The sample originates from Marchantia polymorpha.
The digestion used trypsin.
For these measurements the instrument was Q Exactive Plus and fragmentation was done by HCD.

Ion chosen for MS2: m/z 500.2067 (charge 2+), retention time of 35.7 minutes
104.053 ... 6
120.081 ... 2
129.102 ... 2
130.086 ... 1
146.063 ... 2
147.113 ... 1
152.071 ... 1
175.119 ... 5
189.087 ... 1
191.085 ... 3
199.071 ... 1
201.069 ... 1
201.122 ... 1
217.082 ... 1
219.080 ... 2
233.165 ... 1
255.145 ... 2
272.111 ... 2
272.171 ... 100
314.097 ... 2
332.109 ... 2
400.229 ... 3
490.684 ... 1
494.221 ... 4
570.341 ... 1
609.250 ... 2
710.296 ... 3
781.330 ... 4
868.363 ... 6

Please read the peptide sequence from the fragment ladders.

The uncharged mass of the precursor at m/z 500.2067 (2+) is 998.399 Da.

Starting from water plus a proton (19.018), the y series reads from the C-terminus:
y1 175.119: +156.101 = R
y ion 494.221: +319.102 = a stretch of undetermined residues
y ion 609.250: +115.029 = D
y ion 710.296: +101.046 = T
y ion 781.330: +71.034 = A
y ion 868.363: +87.033 = S
Subtract the last y ion from the whole peptide (MH+): 131.04 = M

Putting the steps together: MSATD[319.102 Da]R. This is not a full sequence.

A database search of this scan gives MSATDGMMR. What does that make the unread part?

GMM accounts for the 319.102 gap (calc. 319.102).
Its calculated mass is 998.398 Da, and the precursor gives 998.399.

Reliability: secure, 99%
Annotated peaks: [(104.053, "immonium M"), (175.119, "y1"), (191.085, "a2"), (201.069, "b2-H2O"), (219.080, "b2"), (494.221, "y4"), (609.250, "y5"), (710.296, "y6"), (781.330, "y7"), (868.363, "y8")]